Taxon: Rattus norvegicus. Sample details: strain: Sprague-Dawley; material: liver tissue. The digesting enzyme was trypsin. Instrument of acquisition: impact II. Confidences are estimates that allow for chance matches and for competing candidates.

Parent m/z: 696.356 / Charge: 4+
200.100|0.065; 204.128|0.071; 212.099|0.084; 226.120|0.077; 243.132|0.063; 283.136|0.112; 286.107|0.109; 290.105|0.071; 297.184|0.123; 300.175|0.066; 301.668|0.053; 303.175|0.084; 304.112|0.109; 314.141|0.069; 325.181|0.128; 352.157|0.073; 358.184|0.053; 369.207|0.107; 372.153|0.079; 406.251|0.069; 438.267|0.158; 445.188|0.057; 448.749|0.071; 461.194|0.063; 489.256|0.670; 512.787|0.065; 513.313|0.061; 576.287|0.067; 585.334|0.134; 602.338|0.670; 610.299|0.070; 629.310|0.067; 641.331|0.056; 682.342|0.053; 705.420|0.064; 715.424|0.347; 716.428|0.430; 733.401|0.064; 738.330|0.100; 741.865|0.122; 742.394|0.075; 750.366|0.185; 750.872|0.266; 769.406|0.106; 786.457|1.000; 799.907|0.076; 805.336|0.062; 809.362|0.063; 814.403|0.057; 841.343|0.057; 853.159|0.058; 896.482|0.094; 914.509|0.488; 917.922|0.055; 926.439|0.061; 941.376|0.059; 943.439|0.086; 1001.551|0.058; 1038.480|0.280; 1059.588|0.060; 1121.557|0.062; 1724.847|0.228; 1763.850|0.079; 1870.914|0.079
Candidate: PGGLLFFWEHVSEPQGSQALLWQR
Match confidence: firm
Not ruled out: none found
Mods: none
Monoisotopic mass: 2781.4027 Da
Share of listed intensity explained: 58%
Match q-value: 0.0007
Order not fixed by the main ion series: P1-G3, F7-H10, V11-E13, P14-Q15, Q23-R24
Peak annotations: 786.457 = y6+ | 489.256 = y3+ | 602.338 = y4+ | 914.509 = y7+ | 715.424 = y5+ | 750.872 = b13++ iso1 | 1724.847 = b15+ | 750.366 = b13++ | 438.267 = b5+ | 585.334 = b6+ | 325.181 = b4+ | 741.865 = y13-NH3++ | 283.136 = int PQG | 212.099 = b3+ | 303.175 = y2+ | 1763.850 = b16-H2O+ | 799.907 = y14++ | 200.100 = int QA | 926.439 = b17-NH3++ | 1001.551 = y8+ | 301.668 = y4++